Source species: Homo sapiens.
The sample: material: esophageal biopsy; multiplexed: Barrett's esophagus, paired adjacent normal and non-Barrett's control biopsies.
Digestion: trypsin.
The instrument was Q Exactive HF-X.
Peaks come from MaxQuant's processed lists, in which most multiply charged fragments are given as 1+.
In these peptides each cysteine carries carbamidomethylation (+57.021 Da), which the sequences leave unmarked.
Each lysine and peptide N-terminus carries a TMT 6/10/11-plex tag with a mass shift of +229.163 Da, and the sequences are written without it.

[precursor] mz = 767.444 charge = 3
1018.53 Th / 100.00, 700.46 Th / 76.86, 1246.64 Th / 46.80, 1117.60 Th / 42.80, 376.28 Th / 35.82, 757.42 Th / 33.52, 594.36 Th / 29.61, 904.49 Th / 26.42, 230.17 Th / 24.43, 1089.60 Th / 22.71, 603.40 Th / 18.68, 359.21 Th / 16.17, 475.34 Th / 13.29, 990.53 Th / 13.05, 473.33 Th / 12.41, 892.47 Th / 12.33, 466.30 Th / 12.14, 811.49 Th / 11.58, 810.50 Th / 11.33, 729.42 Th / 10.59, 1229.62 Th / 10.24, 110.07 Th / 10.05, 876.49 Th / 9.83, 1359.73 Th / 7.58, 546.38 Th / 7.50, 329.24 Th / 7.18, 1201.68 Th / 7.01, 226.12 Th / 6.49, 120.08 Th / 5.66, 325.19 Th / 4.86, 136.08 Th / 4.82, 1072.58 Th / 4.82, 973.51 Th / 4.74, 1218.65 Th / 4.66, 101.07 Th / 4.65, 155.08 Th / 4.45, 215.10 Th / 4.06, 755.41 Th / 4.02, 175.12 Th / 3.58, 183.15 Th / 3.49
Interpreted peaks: 376.28 y1 | 475.34 y2 | 546.38 y3 | 603.40 y4 | 700.46 y5 | 329.24 b1 | 466.30 b2 | 594.36 b3 | 757.42 b4 | 904.49 b5 | 1018.53 b6 | 1117.60 b7 | 1246.64 b8 | 1359.73 b9 | 811.49 y6-NH3 | 1229.62 b8-NH3 | 729.42 a4 | 876.49 a5 | 990.53 a6 | 1089.60 a7 | 1218.65 a8 | 155.08 internal-PG | 226.12 internal-QP | 325.19 internal-PGAV | 101.07 Imm-Q | 110.07 Imm-H | 120.08 Imm-F | 136.08 Imm-Y | 230.17 whole tag
Likeliest peptide: VHQYFNVELIQPGAVK (0.99)
Modifications: only the fixed ones
Calculated mass: 2299.3094 Da
Explained intensity: 88%
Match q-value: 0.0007
Taxon: Homo sapiens
Stretches of unproven order: I10-Q11